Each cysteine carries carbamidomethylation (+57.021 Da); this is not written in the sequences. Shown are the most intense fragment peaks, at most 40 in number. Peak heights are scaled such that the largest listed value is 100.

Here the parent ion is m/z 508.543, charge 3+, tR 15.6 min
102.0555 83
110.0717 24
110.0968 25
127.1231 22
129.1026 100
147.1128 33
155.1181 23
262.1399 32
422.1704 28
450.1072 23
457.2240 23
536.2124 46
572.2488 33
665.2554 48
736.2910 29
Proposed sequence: [+26.0157]-KCAADESAENCDK, probability 0.90
Mods: an acetaldehyde adduct on the N-terminus; Calculated monoisotopic mass: 1522.6028 Da; Share of listed intensity explained: 87%; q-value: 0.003; Taxon: Equus caballus
Peak labels: imm. E 102.0555, a1 127.1231, y1-H2O 129.1026, y1 147.1128, b1 155.1181, y2 262.1399, y3 422.1704, b4 457.2240, y4 536.2124, b5 572.2488, y5 665.2554, y6 736.2910

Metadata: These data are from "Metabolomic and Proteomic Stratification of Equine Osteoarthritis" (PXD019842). The sample was prepared from Equus caballus. Protease: trypsin. What were the spectra measured on? Q Exactive.